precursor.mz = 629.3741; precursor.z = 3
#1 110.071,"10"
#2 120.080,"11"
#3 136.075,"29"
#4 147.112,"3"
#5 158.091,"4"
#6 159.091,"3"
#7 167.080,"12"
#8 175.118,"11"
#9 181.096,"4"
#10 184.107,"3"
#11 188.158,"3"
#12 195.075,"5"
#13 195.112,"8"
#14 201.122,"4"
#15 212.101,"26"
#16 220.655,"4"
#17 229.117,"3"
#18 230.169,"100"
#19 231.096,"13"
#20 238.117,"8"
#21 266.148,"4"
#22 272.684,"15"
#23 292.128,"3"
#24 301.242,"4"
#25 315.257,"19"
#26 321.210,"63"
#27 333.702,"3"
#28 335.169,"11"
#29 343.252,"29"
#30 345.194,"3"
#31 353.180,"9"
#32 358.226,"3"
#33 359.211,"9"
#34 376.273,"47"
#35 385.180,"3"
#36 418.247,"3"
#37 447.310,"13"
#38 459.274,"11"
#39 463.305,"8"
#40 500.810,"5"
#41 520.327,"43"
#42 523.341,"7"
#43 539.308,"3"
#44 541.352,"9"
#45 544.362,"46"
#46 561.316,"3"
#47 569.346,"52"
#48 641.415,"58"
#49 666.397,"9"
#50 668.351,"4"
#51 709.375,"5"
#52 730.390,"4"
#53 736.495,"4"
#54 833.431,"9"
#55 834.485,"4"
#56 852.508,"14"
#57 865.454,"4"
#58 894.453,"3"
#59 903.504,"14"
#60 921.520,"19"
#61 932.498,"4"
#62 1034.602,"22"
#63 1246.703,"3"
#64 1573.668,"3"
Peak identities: 184.107 = int(PN-28), 195.112 = int(PP), 201.122 = int(SL), 212.101 = int(PN), 230.169 = intact tag, 266.148 = int(PPA), 272.684 = y3^2, 315.257 = a1, 321.210 = y4^2, 343.252 = b1, 353.180 = int(PPAS), 376.273 = y1, 418.247 = y6-17^2, 447.310 = y2, 541.352 = a3, 544.362 = y3, 569.346 = b3, 641.415 = y4, 666.397 = b4, 834.485 = b6, 852.508 = y6, 903.504 = b7-18, 921.520 = b7, 1034.602 = b8
Best match: [TMT6plex]-LPEPPASLPNPPAK[TMT6plex]
How sure: very high, 99%
Not ruled out: none in contention
PTMs: a TMT 6/10/11-plex tag on the N-terminus and a TMT 6/10/11-plex tag on K14; Molecular formula: C82[13C]8H146N18[15N]2O23; Monoisotopic mass: 1885.1079 Da; Mass error: -3.9 ppm; Protein match: Ribonuclease H2 subunit B (Rnaseh2b, Q5XI96); Protein positions: 230-243; Taxon: Rattus norvegicus; Order not shown by the fragments: P2-E3, P5-A6, P9-N10

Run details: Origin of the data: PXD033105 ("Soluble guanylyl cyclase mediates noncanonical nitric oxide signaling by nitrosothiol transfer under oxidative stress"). The study's record names Mus musculus and Rattus norvegicus. The study asks how soluble guanylyl cyclase (GC1) alpha subunit transfers nitrosothiols to other proteins (transnitrosation) under oxidative stress, including to oxidized thioredoxin 1 and RhoA. Cysteine S-nitrosation targets were identified by TMT-labelled quantitative proteomics with biotin-switch enrichment of modified peptides. The protease used was trypsin. Data were collected on Q Exactive HF.